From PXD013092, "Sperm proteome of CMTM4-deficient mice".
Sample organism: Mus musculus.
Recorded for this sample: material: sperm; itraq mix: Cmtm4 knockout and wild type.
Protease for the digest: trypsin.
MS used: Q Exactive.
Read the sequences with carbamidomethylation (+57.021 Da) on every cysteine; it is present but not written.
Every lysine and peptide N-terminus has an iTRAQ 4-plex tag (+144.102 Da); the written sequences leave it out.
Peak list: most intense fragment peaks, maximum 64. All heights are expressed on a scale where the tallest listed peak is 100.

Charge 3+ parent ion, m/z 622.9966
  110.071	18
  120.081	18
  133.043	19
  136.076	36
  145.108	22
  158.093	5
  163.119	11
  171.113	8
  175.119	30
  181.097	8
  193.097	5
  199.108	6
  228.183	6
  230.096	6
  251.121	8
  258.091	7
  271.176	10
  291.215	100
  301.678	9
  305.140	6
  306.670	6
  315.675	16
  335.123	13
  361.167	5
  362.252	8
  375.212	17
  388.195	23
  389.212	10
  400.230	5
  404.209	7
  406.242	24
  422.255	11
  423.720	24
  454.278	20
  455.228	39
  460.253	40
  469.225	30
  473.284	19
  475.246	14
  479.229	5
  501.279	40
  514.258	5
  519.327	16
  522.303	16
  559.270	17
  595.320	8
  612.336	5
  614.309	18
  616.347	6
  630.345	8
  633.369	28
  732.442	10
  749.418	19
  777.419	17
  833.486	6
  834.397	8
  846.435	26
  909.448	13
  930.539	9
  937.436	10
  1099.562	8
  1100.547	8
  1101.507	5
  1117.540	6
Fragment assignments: {"y_1": 291.215, "y_2": 406.242, "y_3": 519.327, "y_4": 633.369, "y_5": 732.442, "y_6": 833.486, "y_7": 930.539, "b_4": 630.345, "b_4^2": 315.675, "b_5": 777.419, "b_5^2": 389.212, "b_6": 937.436, "b_6^2": 469.225, "y_4-NH3": 616.347, "b_4-H2O": 612.336, "b_4-H2O^2": 306.670, "b_8-H2O": 1117.540, "b_8-H2O^2": 559.270, "a_5": 749.418, "a_6": 909.448, "immonium F": 120.081, "immonium C(cam)": 133.043, "intact tag": 145.108}
Suggested sequence: RNQSFCPTVNLDK, probability 99%
PTMs: only the fixed ones
Calculated mass: 1865.9662 Da
Precursor error: +1.0 ppm
Explained intensity: 42%
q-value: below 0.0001
Protein's organism: Mus musculus
Measured neutral mass: 1865.968 Da